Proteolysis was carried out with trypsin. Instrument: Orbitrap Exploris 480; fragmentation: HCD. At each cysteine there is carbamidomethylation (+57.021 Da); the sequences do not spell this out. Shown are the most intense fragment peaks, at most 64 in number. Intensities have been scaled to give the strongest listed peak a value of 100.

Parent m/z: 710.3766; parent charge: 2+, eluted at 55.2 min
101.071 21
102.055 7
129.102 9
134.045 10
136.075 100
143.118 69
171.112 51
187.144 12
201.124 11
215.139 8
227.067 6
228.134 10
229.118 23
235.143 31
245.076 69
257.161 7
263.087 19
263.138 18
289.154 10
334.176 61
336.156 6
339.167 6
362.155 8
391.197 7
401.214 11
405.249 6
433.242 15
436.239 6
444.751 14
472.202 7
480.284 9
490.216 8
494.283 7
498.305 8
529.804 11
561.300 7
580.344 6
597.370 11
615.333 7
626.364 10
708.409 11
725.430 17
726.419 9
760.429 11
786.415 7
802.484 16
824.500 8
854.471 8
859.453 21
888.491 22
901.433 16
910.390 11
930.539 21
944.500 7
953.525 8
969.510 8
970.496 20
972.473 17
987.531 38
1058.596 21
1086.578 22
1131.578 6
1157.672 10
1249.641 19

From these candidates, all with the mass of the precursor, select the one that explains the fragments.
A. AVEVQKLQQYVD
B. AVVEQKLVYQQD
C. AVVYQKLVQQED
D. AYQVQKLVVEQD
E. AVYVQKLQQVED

AVYVQKLQQVED (E). b and y ions matched: 3 for A, 3 for B, 9 for C, 3 for D and 16 for E.

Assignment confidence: very high
Peak labels: 134.045 = y1, 263.087 = y2, 362.155 = y3, 490.216 = y4, 859.453 = y7, 1086.578 = y9, 1249.641 = y10, 171.112 = b2, 334.176 = b3, 433.242 = b4, 561.300 = b5, 802.484 = b7, 930.539 = b8, 1058.596 = b9, 529.804 = b9^2, 1157.672 = b10, 245.076 = y2-H2O, 472.202 = y4-H2O, 969.510 = y8-H2O, 970.496 = y8-NH3, 143.118 = a2, 405.249 = a4, 201.124 = internal VE-CO, 228.134 = internal VQ, 229.118 = internal VE, 235.143 = internal VY-CO, 257.161 = internal QK, 263.138 = internal VY, 391.197 = internal YVQ, 498.305 = internal QKLQ, 101.071 = immonium Q, 102.055 = immonium E, 136.075 = immonium Y